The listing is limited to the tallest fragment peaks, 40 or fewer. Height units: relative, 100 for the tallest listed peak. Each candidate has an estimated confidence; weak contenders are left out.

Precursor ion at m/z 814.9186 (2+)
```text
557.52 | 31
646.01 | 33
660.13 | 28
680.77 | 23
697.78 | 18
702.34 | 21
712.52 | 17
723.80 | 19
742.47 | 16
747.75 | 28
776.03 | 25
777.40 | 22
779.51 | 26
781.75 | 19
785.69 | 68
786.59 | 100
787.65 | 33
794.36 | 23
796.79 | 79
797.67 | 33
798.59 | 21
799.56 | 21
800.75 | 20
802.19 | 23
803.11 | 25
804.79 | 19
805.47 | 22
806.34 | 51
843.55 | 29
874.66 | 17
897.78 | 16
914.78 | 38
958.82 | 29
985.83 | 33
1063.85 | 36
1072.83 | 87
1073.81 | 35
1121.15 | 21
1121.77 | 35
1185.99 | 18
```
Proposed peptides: {"WADALSAQPSLVENK": "90%"}
Formula: C72H113N19O24 | Theoretical neutral mass: 1627.8206 Da | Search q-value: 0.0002
Annotation: 557.52 = b5, 786.59 = y7, 787.65 = y7+i, 806.34 = prec-18^2, 843.55 = b8, 897.78 = y8-17, 914.78 = y8, 985.83 = y9, 1072.83 = y10, 1073.81 = y10+i, 1185.99 = y11

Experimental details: The sample is from Selaginella moellendorffii. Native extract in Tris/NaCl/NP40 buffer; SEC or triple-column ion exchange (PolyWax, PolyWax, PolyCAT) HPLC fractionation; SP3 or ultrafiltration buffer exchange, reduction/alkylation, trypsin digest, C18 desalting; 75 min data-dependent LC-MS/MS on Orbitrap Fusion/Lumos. Sample conditions: run type: fraction series; material: green tissue; extract: native protein extract, size exclusion chromatography; fraction: SEC fraction 06. Protein cleavage by trypsin. Instrument of acquisition: Orbitrap Fusion Lumos. Low-resolution MS/MS; allow 0.5 m/z on fragment masses.